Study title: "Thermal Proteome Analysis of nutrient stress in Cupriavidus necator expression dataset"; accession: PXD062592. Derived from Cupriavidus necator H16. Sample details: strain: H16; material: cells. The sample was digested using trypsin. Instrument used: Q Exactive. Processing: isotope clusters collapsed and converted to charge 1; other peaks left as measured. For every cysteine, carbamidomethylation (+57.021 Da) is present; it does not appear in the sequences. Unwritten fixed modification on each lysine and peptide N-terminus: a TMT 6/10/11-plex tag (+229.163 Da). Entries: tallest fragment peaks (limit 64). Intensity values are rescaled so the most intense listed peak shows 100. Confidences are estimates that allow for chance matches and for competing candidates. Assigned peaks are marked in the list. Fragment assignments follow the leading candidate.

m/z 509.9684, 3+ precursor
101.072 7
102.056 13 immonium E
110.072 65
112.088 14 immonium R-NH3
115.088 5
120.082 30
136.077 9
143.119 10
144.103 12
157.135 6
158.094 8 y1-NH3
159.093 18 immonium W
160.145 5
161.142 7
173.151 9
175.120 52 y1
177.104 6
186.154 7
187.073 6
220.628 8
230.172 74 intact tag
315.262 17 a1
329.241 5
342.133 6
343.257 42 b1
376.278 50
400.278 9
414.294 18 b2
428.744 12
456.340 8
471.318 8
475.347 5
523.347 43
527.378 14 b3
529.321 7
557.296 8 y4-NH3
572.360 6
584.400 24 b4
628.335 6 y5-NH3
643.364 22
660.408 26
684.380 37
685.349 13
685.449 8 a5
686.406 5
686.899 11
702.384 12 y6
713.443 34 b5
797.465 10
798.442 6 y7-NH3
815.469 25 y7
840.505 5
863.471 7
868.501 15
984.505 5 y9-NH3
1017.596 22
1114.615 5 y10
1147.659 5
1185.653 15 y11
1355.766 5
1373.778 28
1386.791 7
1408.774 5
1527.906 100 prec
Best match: IALGELGAGWRR [tentative, 55%]; or LALGELGAGWRR [tentative, 40%]
Mass alone cannot separate the I and L versions.